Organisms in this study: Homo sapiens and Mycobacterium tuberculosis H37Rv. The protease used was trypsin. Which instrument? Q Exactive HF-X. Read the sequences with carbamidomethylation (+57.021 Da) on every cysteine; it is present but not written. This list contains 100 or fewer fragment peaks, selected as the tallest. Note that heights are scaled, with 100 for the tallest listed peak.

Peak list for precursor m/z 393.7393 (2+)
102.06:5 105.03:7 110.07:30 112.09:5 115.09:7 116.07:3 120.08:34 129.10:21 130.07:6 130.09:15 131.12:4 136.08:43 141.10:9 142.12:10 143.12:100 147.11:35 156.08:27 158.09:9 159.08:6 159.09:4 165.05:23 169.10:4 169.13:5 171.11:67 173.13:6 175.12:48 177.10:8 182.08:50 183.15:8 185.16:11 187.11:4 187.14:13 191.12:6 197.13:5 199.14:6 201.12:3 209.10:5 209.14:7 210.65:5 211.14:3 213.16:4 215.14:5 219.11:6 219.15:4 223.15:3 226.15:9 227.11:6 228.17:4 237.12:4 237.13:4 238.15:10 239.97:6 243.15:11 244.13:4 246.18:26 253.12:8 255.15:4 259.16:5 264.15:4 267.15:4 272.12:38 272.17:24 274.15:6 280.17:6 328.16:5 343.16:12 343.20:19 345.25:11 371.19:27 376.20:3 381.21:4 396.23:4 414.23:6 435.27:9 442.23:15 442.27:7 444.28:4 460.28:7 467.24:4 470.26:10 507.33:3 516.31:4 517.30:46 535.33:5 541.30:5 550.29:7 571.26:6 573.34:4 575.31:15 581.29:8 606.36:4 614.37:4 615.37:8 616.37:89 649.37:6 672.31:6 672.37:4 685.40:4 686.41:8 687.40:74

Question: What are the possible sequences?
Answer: VAVGDVVK [0.99]

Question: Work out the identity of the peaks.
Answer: y_1 147.11, y_2 246.18, y_3 345.25, y_4 460.28, y_5 517.30, y_6 616.37, y_7 687.40, b_2 171.11, b_5 442.23, b_6 541.30, y_1-H2O 129.10, y_1-NH3 130.09, y_2-H2O 228.17, y_4-H2O 442.27, a_2 143.12, a_5 414.23, int(VGD) 272.12, int(AVGD) 343.16, int(VGDV) 371.19

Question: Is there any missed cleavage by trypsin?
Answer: Missed sites: 0.

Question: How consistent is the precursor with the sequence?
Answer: theoretical_mz=393.7396; error=-0.8 ppm.

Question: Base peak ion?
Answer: It is a_2 at m/z 143.12: the first 2 residues (VA), charge 1+, minus CO.